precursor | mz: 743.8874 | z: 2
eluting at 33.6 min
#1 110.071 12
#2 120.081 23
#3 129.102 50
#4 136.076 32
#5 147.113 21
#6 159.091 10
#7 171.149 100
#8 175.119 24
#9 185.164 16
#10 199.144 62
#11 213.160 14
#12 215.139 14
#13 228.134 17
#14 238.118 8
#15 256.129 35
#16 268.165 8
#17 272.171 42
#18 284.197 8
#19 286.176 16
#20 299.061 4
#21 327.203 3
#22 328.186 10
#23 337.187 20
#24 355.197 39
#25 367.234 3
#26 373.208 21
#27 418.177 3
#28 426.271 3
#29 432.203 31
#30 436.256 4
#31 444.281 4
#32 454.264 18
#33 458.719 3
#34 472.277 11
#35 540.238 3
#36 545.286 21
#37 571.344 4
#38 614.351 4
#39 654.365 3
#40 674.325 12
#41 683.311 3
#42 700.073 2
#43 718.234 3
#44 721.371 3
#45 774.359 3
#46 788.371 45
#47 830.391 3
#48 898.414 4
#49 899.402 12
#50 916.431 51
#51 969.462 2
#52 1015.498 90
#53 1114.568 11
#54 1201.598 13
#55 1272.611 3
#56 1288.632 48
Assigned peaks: 175.12 y1 +R, 272.17 y2 +P, 432.20 y3 +C[Carbamidomethyl], 545.29 y4 +L, 674.33 y5 +E, 788.37 y6 +N, 916.43 y7 +Q, 458.72 y7^2, 1015.50 y8 +V, 1114.57 y9 +V, 1201.60 y10 +S, 1288.63 y11 +S, 199.14 b2 +VV, 286.18 b3 +S, 373.21 b4 +S, 472.28 b5 +V, 571.34 b6 +V, 898.41 y7-18, 899.40 y7-17, 268.17 b3-18, 355.20 b4-18, 454.26 b5-18, 171.15 a2, 444.28 a5, 228.13 internal VQ, 327.20 internal VVQ
Possible identities:
  VVSSVVQNELC[Carbamidomethyl]PR, probability 0.99
Molecular formula: C62H107N19O21S | Calculated monoisotopic mass: 1485.7610 Da | Mass error: -0.5 ppm | Cleavages seen: 11 of 12 | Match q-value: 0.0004 | Observed mass: 1485.760 Da | Stretches of unproven order: none

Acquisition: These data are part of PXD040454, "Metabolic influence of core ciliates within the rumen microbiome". Sample species: Capra hircus. Experimental condition: material: rumen fluid. Digestion of the proteins employed trypsin. Measurements were performed with Q Exactive HF as the instrument.